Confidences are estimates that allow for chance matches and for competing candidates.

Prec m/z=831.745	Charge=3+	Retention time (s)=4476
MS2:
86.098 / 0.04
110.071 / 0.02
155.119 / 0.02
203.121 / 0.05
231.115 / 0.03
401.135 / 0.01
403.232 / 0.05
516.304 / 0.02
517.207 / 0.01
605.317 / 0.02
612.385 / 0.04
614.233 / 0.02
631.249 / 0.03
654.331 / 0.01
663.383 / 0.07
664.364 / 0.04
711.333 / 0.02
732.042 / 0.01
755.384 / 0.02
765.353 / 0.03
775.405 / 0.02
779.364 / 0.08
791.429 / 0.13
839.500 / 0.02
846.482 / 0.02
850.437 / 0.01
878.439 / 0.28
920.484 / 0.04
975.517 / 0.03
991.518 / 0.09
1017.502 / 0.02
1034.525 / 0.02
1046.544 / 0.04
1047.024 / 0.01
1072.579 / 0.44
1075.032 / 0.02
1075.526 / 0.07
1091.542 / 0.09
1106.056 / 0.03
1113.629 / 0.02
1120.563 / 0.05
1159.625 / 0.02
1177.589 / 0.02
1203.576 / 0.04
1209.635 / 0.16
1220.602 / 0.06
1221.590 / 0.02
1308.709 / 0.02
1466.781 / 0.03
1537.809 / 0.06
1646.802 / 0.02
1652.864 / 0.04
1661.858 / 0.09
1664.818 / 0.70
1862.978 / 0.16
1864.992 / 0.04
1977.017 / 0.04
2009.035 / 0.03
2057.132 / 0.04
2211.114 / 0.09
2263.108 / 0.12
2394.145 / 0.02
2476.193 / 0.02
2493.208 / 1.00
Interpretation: VMNGDNPLDASAVHPEAYPLVQR
Conf.: 0.99
Modified residues: none | Elemental formula: C108H169N31O35S | Calculated mass: 2492.2118 Da | Share of listed intensity explained: 49% | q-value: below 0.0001
What each peak is: 2493.208 p | 1072.579 y9 | 1862.978 y17 | 1209.635 y10 | 2263.108 y21 | 1537.809 y14 | 203.121 a2 | 1977.017 y18 | 86.098 Imm-L/I | 1652.864 y15 | 612.385 y5 | 975.517 y8 | 631.249 b6 | 231.115 b2 | 1466.781 y13 | 1308.709 y11 | 711.333 b14^2 | 1075.032 y20^2 | 110.071 Imm-H | 846.482 y7 | 2394.145 y22 | 614.233 b6-NH3 | 605.317 y10^2 | 517.207 b5

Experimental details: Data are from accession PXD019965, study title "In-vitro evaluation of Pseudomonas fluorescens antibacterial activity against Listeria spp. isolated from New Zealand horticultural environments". Sample origin: Pseudomonas fluorescens. The sample: material: cells; medium: BHI broth; time: 24 h growth; extract: whole-cell lysate, tryptic digest. Enzymatic digestion was performed using trypsin. Measured on TripleTOF 6600.